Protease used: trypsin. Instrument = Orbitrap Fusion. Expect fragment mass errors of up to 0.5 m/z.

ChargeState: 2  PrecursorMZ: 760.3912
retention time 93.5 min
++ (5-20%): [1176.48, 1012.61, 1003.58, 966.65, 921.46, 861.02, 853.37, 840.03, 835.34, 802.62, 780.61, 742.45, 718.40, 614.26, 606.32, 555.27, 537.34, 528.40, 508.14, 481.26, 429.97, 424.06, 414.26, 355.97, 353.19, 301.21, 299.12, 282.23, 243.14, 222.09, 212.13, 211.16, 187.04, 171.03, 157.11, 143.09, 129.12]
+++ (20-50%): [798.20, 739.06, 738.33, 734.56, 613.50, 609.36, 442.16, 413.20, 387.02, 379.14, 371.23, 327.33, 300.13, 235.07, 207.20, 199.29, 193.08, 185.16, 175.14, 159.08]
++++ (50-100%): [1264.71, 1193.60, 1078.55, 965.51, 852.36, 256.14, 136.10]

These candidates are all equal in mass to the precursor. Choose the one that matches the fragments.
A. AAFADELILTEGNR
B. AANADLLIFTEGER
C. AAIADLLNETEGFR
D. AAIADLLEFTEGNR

C, peptide AAIADLLNETEGFR. The counts of b and y ions that match are 4 for A, 3 for B, 16 for C and 11 for D.

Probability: 99%
Ions assigned: 175.14 [y1] | 379.14 [y3] | 508.14 [y4] | 609.36 [y5] | 738.33 [y6] | 852.36 [y7] | 965.51 [y8] | 1078.55 [y9] | 1193.60 [y10] | 1264.71 [y11] | 143.09 [b2] | 256.14 [b3] | 327.33 [b4] | 442.16 [b5] | 555.27 [b6] | 1012.61 [b10] | 157.11 [y1-18] | 835.34 [y7-17] | 537.34 [b6-18] | 853.37 [y7 iso1] | 966.65 [y8 iso1]